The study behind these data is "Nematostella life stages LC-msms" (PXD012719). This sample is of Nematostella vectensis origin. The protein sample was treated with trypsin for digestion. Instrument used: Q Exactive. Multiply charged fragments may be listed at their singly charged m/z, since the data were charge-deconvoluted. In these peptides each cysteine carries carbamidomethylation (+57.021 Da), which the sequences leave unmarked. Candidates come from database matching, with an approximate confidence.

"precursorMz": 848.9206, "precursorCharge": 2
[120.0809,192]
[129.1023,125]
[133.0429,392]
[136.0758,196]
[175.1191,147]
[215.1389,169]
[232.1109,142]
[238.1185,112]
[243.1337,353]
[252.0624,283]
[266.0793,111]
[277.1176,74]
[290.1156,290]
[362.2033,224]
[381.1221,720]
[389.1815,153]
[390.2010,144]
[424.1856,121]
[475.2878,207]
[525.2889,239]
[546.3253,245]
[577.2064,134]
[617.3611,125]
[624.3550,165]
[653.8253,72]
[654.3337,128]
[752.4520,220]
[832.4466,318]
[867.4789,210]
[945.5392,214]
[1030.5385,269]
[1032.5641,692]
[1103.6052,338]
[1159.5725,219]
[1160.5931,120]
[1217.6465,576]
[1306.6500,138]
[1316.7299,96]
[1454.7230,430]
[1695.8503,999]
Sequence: YGCVNASINTAALNTK (99%)
Precursor mass error: +1.0 ppm; Bonds covered: 10 of 15; Protein match: Uncharacterized protein (NEMVEDRAFT_v1g163219, A7RVM1); Species: Nematostella vectensis; Observed mass: 1695.827 Da
Fragment matches:
| m/z | ion |
|---|---|
| 129.1023 | y1-H2O |
| 133.0429 | Imm-C(cam) |
| 136.0758 | Imm-Y |
| 362.2033 | y3 |
| 381.1221 | b3 |
| 475.2878 | y4 |
| 546.3253 | y5 |
| 577.2064 | b5-NH3 |
| 617.3611 | y6 |
| 832.4466 | y8 |
| 945.5392 | y9 |
| 1032.5641 | y10 |
| 1103.6052 | y11 |
| 1217.6465 | y12 |